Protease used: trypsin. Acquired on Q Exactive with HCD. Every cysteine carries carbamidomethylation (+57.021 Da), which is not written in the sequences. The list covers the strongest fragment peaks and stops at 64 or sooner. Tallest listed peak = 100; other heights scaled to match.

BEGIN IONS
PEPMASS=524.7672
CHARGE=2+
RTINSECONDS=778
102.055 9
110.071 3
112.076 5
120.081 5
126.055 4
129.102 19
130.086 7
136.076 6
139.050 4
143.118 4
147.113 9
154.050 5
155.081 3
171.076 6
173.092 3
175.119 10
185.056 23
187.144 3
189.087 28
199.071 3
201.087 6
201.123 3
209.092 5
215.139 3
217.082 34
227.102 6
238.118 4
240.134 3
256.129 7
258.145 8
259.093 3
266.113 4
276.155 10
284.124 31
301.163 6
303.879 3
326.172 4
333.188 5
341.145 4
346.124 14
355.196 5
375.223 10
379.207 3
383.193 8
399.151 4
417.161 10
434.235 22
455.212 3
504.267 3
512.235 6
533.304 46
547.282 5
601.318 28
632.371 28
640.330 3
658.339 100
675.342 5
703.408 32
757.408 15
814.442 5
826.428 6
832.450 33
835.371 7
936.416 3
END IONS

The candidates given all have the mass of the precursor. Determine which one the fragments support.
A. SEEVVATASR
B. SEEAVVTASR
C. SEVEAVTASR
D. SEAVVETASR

SEEAVVTASR, listed as B.

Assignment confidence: 0.99
Fragment ions:
y1 +R	175.119
y3 +AS	333.188
y4 +T	434.235
y5 +V	533.304
y6 +V	632.371
y7 +A	703.408
y8 +E	832.450
b2 +SE	217.082
b3 +E	346.124
b4 +A	417.161
y8-H2O	814.442
b2-H2O	199.071
b4-H2O	399.151
a2	189.087
immonium E	102.055